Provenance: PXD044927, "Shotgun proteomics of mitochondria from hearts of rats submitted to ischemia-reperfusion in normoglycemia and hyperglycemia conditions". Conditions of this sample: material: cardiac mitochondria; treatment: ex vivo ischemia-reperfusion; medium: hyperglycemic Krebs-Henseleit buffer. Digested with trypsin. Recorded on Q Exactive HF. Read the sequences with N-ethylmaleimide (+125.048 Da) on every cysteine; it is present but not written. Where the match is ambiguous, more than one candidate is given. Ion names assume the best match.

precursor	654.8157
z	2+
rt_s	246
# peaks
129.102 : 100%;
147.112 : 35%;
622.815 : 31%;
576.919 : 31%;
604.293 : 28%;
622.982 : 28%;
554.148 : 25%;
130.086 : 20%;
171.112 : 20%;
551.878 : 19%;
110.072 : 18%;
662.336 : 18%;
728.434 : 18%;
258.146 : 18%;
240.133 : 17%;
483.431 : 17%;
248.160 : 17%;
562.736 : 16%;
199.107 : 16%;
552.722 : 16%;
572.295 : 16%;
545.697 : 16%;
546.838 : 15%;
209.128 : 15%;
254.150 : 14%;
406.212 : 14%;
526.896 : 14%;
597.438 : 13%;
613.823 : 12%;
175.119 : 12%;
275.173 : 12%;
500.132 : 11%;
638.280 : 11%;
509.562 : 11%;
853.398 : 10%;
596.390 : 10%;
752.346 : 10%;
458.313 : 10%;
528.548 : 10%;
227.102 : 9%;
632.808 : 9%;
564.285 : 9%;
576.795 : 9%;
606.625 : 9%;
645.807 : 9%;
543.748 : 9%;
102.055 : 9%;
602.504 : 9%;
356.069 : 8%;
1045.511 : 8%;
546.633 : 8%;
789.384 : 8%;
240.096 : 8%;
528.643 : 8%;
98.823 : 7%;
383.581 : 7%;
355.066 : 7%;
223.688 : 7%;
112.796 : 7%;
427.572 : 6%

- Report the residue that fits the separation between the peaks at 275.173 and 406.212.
  The observed gap, 131.039, agrees with the residue mass of methionine (M), 131.040.

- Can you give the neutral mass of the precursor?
  With 1.00728 as the proton mass, (m/z − 1.00728) × 2 = 1307.617 Da.

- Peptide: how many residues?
  11 residues long.

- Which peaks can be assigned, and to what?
  147.112 y1; 275.173 y2; 406.212 y3; 752.346 y6; 853.398 y7; 604.293 y10++; 199.107 b2; 129.102 y1-H2O; 130.086 y1-NH3; 258.146 y2-NH3; 572.295 y10-CH4SO++; 171.112 a2; 645.807 precursor-H2O++; 102.055 imm E

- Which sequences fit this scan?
  TPEKTM[Oxidation]QAMQK
Probability: 95%
Runners-up: TPEKTMQAM[Oxidation]QK, 5%
The doubt is over which residue is modified.

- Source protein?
  Actinin alpha 2 (Actn2, A0A8I6ARF4), residues 382 to 392.

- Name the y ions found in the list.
  y1, y2, y3, y6, y7 and y10.